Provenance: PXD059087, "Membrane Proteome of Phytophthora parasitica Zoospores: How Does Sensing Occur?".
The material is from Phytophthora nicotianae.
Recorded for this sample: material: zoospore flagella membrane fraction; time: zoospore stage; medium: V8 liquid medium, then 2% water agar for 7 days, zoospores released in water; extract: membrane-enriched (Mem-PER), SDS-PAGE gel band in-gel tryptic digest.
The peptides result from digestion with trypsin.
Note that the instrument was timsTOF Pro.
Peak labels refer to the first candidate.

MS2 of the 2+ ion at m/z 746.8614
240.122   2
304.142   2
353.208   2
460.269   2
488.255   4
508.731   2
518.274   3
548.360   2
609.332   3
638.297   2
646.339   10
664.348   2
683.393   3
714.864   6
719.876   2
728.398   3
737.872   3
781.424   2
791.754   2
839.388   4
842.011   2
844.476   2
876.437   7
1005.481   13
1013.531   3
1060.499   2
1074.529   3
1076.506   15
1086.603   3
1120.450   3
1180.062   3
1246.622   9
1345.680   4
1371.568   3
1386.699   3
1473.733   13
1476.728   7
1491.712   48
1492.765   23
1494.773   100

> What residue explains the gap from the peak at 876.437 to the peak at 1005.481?
The two peaks differ by 129.044; this matches glutamate (E), residue mass 129.043.

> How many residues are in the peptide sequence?
The peptide has 13 residues.

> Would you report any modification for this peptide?
Modified: yes (oxidation on M1 and oxidation on M11).

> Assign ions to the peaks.
518.27 y4, 646.34 y5 +Q, 876.44 y7 +ET, 1005.48 y8 +E, 1076.51 y9 +A, 1246.62 y11 +GL, 1345.68 y12 +V, 488.26 b5, 1074.53 b10, 683.39 y6-CH4SO, 664.35 y12-H2O 2+, 714.86 precursor-CH4SO 2+, 737.87 precursor-H2O 2+

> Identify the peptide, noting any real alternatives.
M[Oxidation]VGLAEETQVM[Oxidation]PR, probability 0.99

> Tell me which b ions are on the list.
b5 and b10.

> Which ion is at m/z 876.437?
m/z 876.437 is due to y7, that is, the last 7 residues (ETQVMPR), charge 1+.

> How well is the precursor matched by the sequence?
The theoretical value, m/z 746.8604, yields a relative error of +1.4 ppm.